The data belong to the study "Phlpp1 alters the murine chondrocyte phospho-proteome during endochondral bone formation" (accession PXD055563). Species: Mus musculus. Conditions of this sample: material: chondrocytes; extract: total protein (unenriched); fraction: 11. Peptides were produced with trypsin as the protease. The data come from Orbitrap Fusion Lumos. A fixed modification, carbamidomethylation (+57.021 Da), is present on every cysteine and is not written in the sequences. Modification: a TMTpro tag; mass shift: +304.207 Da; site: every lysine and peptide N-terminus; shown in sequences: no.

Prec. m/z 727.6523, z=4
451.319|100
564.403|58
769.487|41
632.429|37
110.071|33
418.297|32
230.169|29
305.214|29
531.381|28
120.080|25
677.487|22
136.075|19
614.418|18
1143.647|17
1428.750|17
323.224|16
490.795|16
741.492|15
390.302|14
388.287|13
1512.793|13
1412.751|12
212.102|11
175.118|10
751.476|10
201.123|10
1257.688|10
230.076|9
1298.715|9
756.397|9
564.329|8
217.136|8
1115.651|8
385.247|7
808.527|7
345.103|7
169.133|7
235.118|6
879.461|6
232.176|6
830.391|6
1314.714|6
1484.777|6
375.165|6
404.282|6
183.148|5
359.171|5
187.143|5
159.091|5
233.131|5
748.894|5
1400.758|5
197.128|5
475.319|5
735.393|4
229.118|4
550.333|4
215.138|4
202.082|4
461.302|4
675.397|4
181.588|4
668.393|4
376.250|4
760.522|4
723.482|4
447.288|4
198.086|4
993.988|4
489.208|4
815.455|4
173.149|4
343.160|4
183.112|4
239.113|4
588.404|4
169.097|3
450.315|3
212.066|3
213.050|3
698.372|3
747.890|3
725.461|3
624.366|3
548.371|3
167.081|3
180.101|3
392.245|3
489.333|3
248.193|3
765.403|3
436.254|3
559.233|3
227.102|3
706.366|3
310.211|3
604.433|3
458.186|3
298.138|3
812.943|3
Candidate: IITHP[Oxidation]NFNGNTLDNDIMLIK - tentative; IITHPNFNGNTLDNDIM[Oxidation]LIK - tentative
The fragments leave the site open.
Protein: Trypsin (P00761) | Location: 78-97
Explained peaks (top candidate):
imm H	110.071
imm F	120.080
int(IT-28)	187.143
int(IT-18)	197.128
int(LD-28)	201.123
int(DN-28)	202.082
int(IT)	215.138
int(LD)	229.118
int(DN)	230.076
int(TH)	239.113
intact tag	305.214
int(LDN)	343.160
int(DND)	345.103
int(P[Oxidation]NF)	375.165
b4^2	385.247
a1	390.302
b1	418.297
y1	451.319
int(LDND)	458.186
int(P[Oxidation]NFN)	489.208
b2	531.381
y2	564.403
a3	604.433
b3-18	614.418
b3	632.429
y3	677.487
b10-17^2	706.366
a4	741.492
b4-18	751.476
b11-18^2	756.397
b11^2	765.403
b4	769.487
y4	808.527
b12-18^2	812.943
b13^2	879.461
b15^2	993.988
a7	1115.651
b7	1143.647
b8	1257.688
b9	1314.714
a10	1400.758
b10	1428.750